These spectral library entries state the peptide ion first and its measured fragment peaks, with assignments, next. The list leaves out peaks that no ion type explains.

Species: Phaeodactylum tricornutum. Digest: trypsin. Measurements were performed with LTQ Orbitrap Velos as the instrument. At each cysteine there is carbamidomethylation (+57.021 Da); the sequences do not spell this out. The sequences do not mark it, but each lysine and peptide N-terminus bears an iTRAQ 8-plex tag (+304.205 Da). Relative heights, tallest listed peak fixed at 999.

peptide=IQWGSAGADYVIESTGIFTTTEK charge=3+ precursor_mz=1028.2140
• 136.076 — 897 "imm(Y)"
• 243.133 — 118 "internal IE"
• 244.093 — 263 "internal GAD"
• 418.293 — 444 "b1"
• 451.316 — 502 "y1"
• 546.353 — 382 "b2"
• 580.359 — 216 "y2"
• 681.406 — 278 "y3"
• 732.430 — 208 "b3"
• 782.450 — 350 "y4"
• 876.473 — 194 "b5"
• 883.500 — 639 "y5"
• 947.522 — 250 "b6"
• 987.527 — 374 "b7-NH3"
• 1004.529 — 103 "b7"
• 1030.564 — 882 "y6"
• 1075.588 — 172 "b8"
• 1143.658 — 120 "y7"
• 1190.603 — 999 "b9"
• 1200.669 — 401 "y8"
• 1301.730 — 134 "y9"
• 1353.671 — 680 "b10"
• 1388.741 — 242 "y10"
• 1452.735 — 796 "b11"
• 1517.771 — 113 "y11"
• 1565.829 — 227 "b12"
Match confidence: 0.99

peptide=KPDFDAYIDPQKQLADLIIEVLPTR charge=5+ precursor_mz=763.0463
• 102.055 — 77 "imm(E)"
• 136.076 — 117 "imm(Y)"
• 215.139 — 72 "internal IE-CO"
• 243.134 — 188 "internal IE"
• 305.209 — 93 "intact tag"
• 369.258 — 199 "b1++"
• 373.220 — 660 "y3"
• 414.254 — 153 "y7++"
• 475.297 — 90 "b3++"
• 486.303 — 425 "y4"
• 585.372 — 670 "y5"
• 606.344 — 130 "b5++"
• 641.867 — 200 "b6++"
• 714.414 — 900 "y6"
• 723.395 — 311 "b7++"
• 777.774 — 222 "b12+++"
• 779.935 — 260 "b8++"
• 820.458 — 207 "b13+++"
• 827.498 — 872 "y7"
• 837.450 — 826 "b9++"
• 858.153 — 116 "b14+++"
• 881.835 — 140 "b15+++"
• 920.174 — 999 "b16+++"
• 940.590 — 147 "y8"
• 957.867 — 898 "b17+++"
• 995.564 — 368 "b18+++"
• 1076.273 — 73 "b20+++"
Match confidence: 0.99

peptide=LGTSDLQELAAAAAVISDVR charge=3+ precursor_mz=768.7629
• 101.071 — 107 "imm(Q)"
• 102.055 — 110 "imm(E)"
• 143.082 — 60 "internal AA"
• 175.119 — 166 "y1"
• 185.128 — 42 "internal LA"
• 214.119 — 85 "internal AAA"
• 242.149 — 100 "internal LQ"
• 256.165 — 49 "internal LAA"
• 257.160 — 48 "y2-NH3"
• 258.108 — 277 "internal QE"
• 274.187 — 862 "y2"
• 285.156 — 75 "internal AAAA"
• 314.170 — 38 "internal ELA"
• 361.133 — 44 "internal GTSD"
• 371.193 — 71 "internal LQE"
• 389.214 — 161 "y3"
• 418.293 — 287 "b1"
• 475.316 — 70 "b2"
• 476.246 — 190 "y4"
• 576.364 — 124 "b3"
• 589.330 — 429 "y5"
• 663.391 — 56 "b4"
• 688.397 — 482 "y6"
• 759.435 — 780 "y7"
• 778.421 — 847 "b5"
• 830.473 — 770 "y8"
• 891.505 — 685 "b6"
• 901.509 — 673 "y9"
• 972.547 — 714 "y10"
• 1019.564 — 395 "b7"
• 1043.583 — 556 "y11"
• 1120.612 — 54 "a8"
• 1131.587 — 41 "b8-NH3"
• 1148.604 — 999 "b8"
• 1156.665 — 144 "y12"
• 1261.686 — 81 "b9"
• 1285.708 — 75 "y13"
• 1332.723 — 59 "b10"
Match confidence: 0.99

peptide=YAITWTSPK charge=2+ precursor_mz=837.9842
• 136.076 — 72 "imm(Y)"
• 159.092 — 193 "imm(W)"
• 260.139 — 62 "internal TW-CO"
• 288.135 — 74 "internal TW"
• 305.209 — 265 "intact tag"
• 440.277 — 252 "a1"
• 451.312 — 255 "y1"
• 468.272 — 984 "b1"
• 511.315 — 201 "a2"
• 539.309 — 999 "b2"
• 548.366 — 772 "y2"
• 624.398 — 139 "a3"
• 635.400 — 222 "y3"
• 652.394 — 421 "b3"
• 735.429 — 200 "b4-H2O"
• 736.445 — 189 "y4"
• 753.442 — 223 "b4"
• 911.524 — 45 "a5"
• 921.514 — 41 "b5-H2O"
• 922.526 — 75 "y5"
• 939.519 — 47 "b5"
• 1023.565 — 67 "y6"
• 1040.570 — 50 "b6"
• 1207.697 — 35 "y8"
Match confidence: 0.99

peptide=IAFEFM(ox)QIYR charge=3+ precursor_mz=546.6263
• 101.071 — 72 "imm(Q)"
• 102.055 — 228 "imm(E)"
• 136.076 — 139 "imm(Y)"
• 175.119 — 251 "y1"
• 191.118 — 131 "internal AF-CO"
• 219.113 — 67 "internal AF"
• 249.124 — 95 "internal FE-CO"
• 276.100 — 42 "internal M(ox)Q"
• 277.118 — 93 "internal FE"
• 295.109 — 44 "internal FM(ox)"
• 305.210 — 265 "intact tag"
• 321.156 — 95 "y2-NH3"
• 338.182 — 365 "y2"
• 390.300 — 82 "a1"
• 418.293 — 825 "b1"
• 461.340 — 57 "a2"
• 489.331 — 999 "b2"
• 562.300 — 134 "y4-NH3"
• 579.325 — 493 "y4"
• 608.405 — 87 "a3"
• 636.400 — 335 "b3"
• 662.362 — 331 "y5-CH4SO"
• 726.361 — 216 "y5"
• 737.446 — 56 "a4"
• 765.441 — 456 "b4"
• 809.431 — 392 "y6-CH4SO"
• 873.430 — 218 "y6"
• 912.513 — 106 "b5"
• 938.473 — 243 "y7-CH4SO"
• 984.455 — 84 "y7-H2O"
• 1002.473 — 120 "y7"
• 1085.534 — 69 "y8-CH4SO"
• 1149.544 — 36 "y8"
Match confidence: 0.99